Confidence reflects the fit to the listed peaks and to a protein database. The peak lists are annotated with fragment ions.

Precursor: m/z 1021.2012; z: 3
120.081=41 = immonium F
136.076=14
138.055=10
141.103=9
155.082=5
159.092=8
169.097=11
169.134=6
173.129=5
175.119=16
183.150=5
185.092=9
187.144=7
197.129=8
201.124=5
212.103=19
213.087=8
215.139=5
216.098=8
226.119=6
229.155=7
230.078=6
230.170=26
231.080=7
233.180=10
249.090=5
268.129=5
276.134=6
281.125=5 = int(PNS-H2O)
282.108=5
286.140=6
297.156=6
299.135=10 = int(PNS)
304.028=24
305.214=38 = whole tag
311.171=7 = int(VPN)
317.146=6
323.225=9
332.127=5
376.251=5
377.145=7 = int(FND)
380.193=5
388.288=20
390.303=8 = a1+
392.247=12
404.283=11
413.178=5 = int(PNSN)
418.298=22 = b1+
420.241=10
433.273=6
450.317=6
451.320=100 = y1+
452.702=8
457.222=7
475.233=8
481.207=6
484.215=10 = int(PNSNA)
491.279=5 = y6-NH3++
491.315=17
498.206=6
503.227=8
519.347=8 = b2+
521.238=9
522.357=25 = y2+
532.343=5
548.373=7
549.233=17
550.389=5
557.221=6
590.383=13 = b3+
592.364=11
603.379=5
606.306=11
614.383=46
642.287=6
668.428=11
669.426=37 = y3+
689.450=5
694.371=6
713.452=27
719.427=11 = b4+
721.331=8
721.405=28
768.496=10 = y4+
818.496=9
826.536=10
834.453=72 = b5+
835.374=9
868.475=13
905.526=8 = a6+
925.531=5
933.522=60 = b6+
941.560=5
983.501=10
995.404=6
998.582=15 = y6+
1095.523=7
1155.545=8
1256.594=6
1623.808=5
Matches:
#1 (+304.21)-LTAEDVPNSNATGLFNDETVFAK(+304.21) 99%
Calculated monoisotopic mass: 3060.5901 Da
Mass error: -2.7 ppm
Intensity explained: 41%
Cleavages seen: 11 of 22
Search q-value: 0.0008
Cleavage: one end was not made by the enzyme
Order taken from the database: P7-D17, E18-T19

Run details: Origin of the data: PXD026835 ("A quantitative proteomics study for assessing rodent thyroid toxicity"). organism=Rattus norvegicus. Sample details: strain: Wistar (RjHan:WI), male; material: liver; fraction: 2. Peptides were produced with trypsin as the protease. Spectra from Q Exactive HF, fragmentation method HCD.